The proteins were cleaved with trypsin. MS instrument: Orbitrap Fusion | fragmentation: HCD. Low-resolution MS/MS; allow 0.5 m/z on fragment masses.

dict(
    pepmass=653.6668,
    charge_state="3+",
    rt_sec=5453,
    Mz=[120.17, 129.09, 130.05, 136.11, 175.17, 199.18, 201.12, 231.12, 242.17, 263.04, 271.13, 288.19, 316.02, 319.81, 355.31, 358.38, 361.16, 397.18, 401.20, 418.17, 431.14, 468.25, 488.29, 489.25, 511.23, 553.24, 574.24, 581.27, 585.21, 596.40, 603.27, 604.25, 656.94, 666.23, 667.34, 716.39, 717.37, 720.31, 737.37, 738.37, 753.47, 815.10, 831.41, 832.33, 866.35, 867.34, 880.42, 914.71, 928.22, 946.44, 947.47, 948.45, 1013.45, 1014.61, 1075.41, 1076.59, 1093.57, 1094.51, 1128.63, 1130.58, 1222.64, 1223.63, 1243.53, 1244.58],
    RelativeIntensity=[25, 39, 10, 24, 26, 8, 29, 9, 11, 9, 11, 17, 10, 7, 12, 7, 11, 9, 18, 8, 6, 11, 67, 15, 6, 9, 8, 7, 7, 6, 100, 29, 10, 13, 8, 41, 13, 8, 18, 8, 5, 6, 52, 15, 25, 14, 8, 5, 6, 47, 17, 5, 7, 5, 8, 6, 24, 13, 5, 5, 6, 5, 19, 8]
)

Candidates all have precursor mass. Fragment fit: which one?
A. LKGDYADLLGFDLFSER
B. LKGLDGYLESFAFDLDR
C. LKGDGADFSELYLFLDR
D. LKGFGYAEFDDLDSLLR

D, that is, LKGFGYAEFDDLDSLLR.

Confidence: 99%
Peak annotations:
ion	m/z
y5	603.27
y4	488.29
y7	831.41
y8	946.44
y6	716.39
y3^2	201.12
y5 iso1	604.25
y1	175.17
b8	866.35
Imm-F	120.17
y9	1093.57
Imm-Y	136.11
b11	1243.53
b7	737.37
y3	401.20
y8 iso1	947.47
y2	288.19
y7 iso1	832.33
y4 iso1	489.25
b8 iso1	867.34
y6 iso1	717.37
y9 iso1	1094.51
b6	666.23
b2	242.17
a3 or y2-17	271.13
b11 iso1	1244.58
b7 iso1	738.37
b9	1013.45
y5-18	585.21
y10	1222.64
y10 iso1	1223.63
b10	1128.63
b9 iso1	1014.61